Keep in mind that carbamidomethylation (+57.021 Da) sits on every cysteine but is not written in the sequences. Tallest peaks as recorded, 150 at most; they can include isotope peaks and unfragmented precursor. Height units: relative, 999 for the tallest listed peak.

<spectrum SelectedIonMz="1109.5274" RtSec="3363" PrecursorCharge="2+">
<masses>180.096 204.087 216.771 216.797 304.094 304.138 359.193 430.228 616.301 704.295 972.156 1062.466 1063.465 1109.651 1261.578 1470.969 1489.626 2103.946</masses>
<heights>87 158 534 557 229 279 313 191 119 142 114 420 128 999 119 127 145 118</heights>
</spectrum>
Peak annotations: 359.193 [y3] | 430.228 [y4] | 616.301 [b6] | 1062.466 [y9] | 1063.465 [y9 iso1] | 1261.578 [y11] | 1489.626 [y13]
Match: TLAQAMLNNAQPDQYEAPDK (prob. 90%)
Mass error: +1.4 ppm
Explained intensity: 30%
Backbone bonds with an ion: 6 of 19
Protein's organism: Bos taurus
Stretches of unproven order: T1-M6, A10-Q11, P12-E16, P18-K20

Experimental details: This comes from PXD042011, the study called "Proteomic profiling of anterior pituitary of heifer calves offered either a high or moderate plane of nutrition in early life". The sample is from Bos taurus. Frozen pituitary tissue was bead-homogenised and the protein extracted, then digested with the PreOmics iST kit. Label-free LC-MS/MS used an M-Class UPLC coupled to a Q Exactive HF-X in random order. Proteins were quantified with MaxQuant. Sample details: material: anterior pituitary; time: 21 weeks of age. Digestion was done with trypsin. The experiment used HCD for fragmentation.